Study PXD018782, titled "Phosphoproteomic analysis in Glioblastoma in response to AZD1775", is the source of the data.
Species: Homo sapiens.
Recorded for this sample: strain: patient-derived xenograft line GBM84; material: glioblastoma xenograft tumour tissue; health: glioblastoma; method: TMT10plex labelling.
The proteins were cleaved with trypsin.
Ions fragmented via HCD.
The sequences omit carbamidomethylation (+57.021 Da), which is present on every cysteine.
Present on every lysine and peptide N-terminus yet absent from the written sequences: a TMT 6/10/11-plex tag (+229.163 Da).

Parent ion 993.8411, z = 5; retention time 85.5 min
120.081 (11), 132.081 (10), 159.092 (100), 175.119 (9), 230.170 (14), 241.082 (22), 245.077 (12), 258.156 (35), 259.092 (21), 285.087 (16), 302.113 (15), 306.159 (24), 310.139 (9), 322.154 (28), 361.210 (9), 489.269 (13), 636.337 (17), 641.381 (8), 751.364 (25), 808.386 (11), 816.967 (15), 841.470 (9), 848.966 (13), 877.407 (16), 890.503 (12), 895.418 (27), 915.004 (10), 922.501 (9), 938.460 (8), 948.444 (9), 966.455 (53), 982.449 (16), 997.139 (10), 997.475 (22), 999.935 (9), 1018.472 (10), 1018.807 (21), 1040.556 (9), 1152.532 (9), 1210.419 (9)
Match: MAGFDGSAWDEEEEEPPDHQYY[Phospho]NDFPGKEPPLGGVVDM[Oxidation]R, probability 0.35; MAGFDGSAWDEEEEEPPDHQY[Phospho]YNDFPGKEPPLGGVVDM[Oxidation]R, probability 0.35; MAGFDGSAWDEEEEEPPDHQY[Phospho]YNDFP[Oxidation]GKEPPLGGVVDMR, probability 0.20
Protein match: SHC-transforming protein 1 (SHC1, P29353)
Location: 329-367
Protein's organism: Homo sapiens
Peak annotations, taking the likeliest candidate:
120.081 → imm. F
159.092 → imm. W
175.119 → y1
230.170 → intact tag
241.082 → int(EE-H2O)
245.077 → int(DE)
258.156 → y2-CH4SO
259.092 → int(EE)
302.113 → int(WD)
310.139 → int(PPD)
322.154 → y2
361.210 → b1
489.269 → b3
636.337 → b4
641.381 → int(PGKE)
751.364 → b5
808.386 → b6
816.967 → y14-CH4SO++
848.966 → y14++
877.407 → b7-H2O
890.503 → y15-CH4SO++
895.418 → b7
922.501 → y15++
938.460 → a8
948.444 → b8-H2O
966.455 → b8
1018.472 → y24+++
1018.807 → y24+++ 13C
1152.532 → b9